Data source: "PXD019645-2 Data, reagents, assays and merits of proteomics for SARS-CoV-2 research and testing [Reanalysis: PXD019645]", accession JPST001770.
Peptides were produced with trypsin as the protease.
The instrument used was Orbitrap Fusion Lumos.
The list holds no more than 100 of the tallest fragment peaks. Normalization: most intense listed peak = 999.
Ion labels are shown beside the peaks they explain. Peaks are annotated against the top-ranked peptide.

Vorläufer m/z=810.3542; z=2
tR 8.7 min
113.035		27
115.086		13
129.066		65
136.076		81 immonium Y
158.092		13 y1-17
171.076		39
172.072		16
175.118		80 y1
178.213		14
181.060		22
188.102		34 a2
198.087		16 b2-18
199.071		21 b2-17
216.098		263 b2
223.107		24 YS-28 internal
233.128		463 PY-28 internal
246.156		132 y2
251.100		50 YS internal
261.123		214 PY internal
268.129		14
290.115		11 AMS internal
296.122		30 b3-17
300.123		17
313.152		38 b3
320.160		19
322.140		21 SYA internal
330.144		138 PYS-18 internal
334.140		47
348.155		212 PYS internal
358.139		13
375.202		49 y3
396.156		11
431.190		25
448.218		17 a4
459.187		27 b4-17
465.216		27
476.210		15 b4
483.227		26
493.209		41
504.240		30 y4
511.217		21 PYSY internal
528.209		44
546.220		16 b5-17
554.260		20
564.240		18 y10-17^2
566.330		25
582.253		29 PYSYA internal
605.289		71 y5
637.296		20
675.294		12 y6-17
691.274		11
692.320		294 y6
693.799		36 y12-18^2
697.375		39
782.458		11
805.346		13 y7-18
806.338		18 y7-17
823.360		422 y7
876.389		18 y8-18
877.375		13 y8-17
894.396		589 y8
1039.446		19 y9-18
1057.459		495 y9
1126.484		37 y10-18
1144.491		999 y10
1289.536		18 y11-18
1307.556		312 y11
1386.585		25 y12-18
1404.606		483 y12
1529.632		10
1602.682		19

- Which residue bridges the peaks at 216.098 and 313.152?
  The peaks are 97.054 apart, matching proline (P) with residue mass 97.053.

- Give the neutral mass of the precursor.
  Mass (neutral) 1618.694 Da, computed as (m/z − 1.00728) × 2.

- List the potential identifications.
  TNPYSYAMSTEEAR (99%)

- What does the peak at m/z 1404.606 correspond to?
  The signal at m/z 1404.606 corresponds to y12, namely the last 12 residues (PYSYAMSTEEAR), charge 1+.

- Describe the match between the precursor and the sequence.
  With a calculated m/z of 810.3539, the error comes to +0.3 ppm.